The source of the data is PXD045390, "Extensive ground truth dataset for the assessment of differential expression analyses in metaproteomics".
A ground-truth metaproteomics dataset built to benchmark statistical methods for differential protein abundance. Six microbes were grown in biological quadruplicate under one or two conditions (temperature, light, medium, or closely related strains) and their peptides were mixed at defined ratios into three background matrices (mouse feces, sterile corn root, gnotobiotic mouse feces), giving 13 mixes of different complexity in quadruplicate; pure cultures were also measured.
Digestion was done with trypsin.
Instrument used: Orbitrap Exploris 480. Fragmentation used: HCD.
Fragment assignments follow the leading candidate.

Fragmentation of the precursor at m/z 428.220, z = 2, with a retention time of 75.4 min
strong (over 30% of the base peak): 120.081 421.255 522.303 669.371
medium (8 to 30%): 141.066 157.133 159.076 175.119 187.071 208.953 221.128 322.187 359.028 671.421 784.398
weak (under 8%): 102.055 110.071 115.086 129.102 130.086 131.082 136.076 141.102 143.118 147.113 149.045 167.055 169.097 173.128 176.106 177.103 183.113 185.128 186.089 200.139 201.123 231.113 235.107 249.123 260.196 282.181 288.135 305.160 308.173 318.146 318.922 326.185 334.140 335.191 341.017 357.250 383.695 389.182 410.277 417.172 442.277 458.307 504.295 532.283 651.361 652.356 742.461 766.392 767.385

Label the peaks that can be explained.
175.119 = y1, 322.187 = y2, 421.255 = y3, 522.303 = y4, 669.371 = y5, 335.191 = y5(2+), 784.398 = y6, 187.071 = b2, 334.140 = b3, 305.160 = y2-NH3, 504.295 = y4-H2O, 651.361 = y5-H2O, 326.185 = y5-H2O(2+), 766.392 = y6-H2O, 383.695 = y6-H2O(2+), 417.172 = b4-H2O, 159.076 = a2, 173.128 = int TV-CO, 183.113 = int TV-H2O, 201.123 = int TV, 221.128 = int FT-CO, 231.113 = int FT-H2O, 249.123 = int FT, 120.081 = immonium F

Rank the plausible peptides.
1) ADFTVFR, probability 99%

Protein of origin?
Dehydrogenase (pRL110236, Q1M6F0, Rhizobium johnstonii), residues 560 to 566 (not unique: other genes encoding it, 20).

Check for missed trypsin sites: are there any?
It has none.

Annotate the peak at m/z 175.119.
The m/z 175.119 peak is y1, meaning the last residue (R), charge 1+.